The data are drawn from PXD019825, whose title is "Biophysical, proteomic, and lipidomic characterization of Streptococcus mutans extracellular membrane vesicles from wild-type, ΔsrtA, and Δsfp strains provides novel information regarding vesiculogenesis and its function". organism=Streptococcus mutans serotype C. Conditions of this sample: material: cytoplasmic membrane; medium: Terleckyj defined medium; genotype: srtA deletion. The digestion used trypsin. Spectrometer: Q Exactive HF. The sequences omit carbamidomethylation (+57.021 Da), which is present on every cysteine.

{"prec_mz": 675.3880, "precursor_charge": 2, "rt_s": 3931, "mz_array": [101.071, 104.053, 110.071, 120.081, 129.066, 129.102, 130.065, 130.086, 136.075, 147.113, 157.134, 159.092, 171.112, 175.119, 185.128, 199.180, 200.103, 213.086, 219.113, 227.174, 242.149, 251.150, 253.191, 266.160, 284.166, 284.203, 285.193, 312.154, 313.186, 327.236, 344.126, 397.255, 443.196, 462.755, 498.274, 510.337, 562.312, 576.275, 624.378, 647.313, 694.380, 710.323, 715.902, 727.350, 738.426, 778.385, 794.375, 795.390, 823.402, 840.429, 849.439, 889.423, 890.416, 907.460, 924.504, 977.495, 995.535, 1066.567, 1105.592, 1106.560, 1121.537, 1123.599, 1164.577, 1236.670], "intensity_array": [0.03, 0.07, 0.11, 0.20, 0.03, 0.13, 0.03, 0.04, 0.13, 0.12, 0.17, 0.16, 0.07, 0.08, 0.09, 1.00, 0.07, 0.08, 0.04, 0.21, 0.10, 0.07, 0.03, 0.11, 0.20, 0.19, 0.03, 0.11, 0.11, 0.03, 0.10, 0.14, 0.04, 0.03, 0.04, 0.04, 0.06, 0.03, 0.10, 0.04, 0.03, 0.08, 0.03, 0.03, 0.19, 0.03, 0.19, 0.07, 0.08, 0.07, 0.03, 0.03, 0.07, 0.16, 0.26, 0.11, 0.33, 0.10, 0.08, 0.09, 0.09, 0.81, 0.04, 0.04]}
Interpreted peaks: 147.11 = y1, 397.26 = y3, 510.34 = y4, 624.38 = y5, 738.43 = y6, 924.50 = y7, 462.76 = y7++, 995.54 = y8, 498.27 = y8++, 1066.57 = y9, 1123.60 = y10, 562.31 = y10++, 1236.67 = y11, 227.17 = b2, 840.43 = b8, 129.10 = y1-H2O, 130.09 = y1-NH3, 266.16 = y2-H2O, 1106.56 = y10-NH3, 823.40 = b8-NH3, 199.18 = a2, 101.07 = internal GA-CO, 129.07 = internal GA, 171.11 = internal IG, 200.10 = internal GAA, 242.15 = internal IGA, 251.15 = internal LH, 313.19 = internal IGAA, 110.07 = Imm-H, 159.09 = Imm-W
Sequences that fit:
* IIGAAWNNLLHK	99%
Mods: none | Molecular formula: C63H100N18O15 | Calculated monoisotopic mass: 1348.7616 Da | Error: -0.1 ppm | Bonds covered: 10 of 11 | From protein: Penicillin-binding protein PBP1A (pbp1a, A0AAX1K0V0) | Precursor neutral mass: 1348.761 Da | Residues the ladder does not order: L10-H11